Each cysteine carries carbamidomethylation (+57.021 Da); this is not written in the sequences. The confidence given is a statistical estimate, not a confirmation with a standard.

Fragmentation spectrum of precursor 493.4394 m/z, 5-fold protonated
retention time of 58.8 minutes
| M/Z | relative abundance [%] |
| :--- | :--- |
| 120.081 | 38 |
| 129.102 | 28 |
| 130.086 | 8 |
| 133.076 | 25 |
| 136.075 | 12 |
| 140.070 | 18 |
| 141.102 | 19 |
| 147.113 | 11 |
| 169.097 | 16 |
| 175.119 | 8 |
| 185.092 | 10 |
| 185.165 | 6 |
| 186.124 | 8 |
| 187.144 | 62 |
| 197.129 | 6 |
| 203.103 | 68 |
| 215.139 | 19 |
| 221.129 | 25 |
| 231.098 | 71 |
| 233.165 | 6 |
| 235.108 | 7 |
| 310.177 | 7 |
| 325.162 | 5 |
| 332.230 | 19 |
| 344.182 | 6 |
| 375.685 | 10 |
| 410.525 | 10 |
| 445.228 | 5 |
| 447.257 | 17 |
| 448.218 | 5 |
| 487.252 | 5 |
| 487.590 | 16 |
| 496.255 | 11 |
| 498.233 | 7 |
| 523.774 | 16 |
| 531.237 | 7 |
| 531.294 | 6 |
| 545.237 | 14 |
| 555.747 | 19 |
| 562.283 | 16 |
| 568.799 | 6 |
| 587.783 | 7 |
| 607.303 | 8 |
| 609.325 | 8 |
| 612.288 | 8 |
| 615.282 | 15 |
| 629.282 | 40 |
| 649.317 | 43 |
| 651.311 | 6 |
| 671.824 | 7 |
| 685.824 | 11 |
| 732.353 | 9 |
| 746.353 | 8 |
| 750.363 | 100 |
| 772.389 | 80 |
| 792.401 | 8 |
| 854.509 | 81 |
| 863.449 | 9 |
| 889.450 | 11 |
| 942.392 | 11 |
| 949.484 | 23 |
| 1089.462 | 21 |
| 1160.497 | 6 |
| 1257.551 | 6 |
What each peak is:
m/z 147.11: y1
m/z 332.23: y3
m/z 447.26: y4
m/z 562.28: y5
m/z 649.32: y6
m/z 325.16: y6(2+)
m/z 750.36: y7
m/z 375.69: y7(2+)
m/z 863.45: y8
m/z 651.31: y17(3+)
m/z 231.10: b2
m/z 344.18: b3
m/z 609.33: b6
m/z 129.10: y1-H2O
m/z 130.09: y1-NH3
m/z 732.35: y7-H2O
m/z 203.10: a2
m/z 120.08: immonium F
Ranking: {"TELPAPSHDKDFDFITSDDGKK": "99%"}
Modifications: none
Formula: C108H163N27O39
Calculated monoisotopic mass: 2462.1601 Da
Precursor error: +0.2 ppm
Intensity explained: 39%
Bonds covered: 11 of 21
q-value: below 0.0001
Protein: Uncharacterized protein (KIW84_061605, A0A9D4W4R7)
Location: 173-194
Taxon: Pisum sativum
Order not shown by the fragments: T1-E2, P4-A5, S7-F14, G20-K21

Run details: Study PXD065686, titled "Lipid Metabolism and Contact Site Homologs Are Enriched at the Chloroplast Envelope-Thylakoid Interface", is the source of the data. The specimen is from Lathyrus oleraceus. The sample: material: chloroplast membrane fraction; extract: sucrose gradient membrane fraction, in-gel tryptic digest. Enzyme used for proteolysis: trypsin. For these measurements the instrument was Orbitrap Eclipse.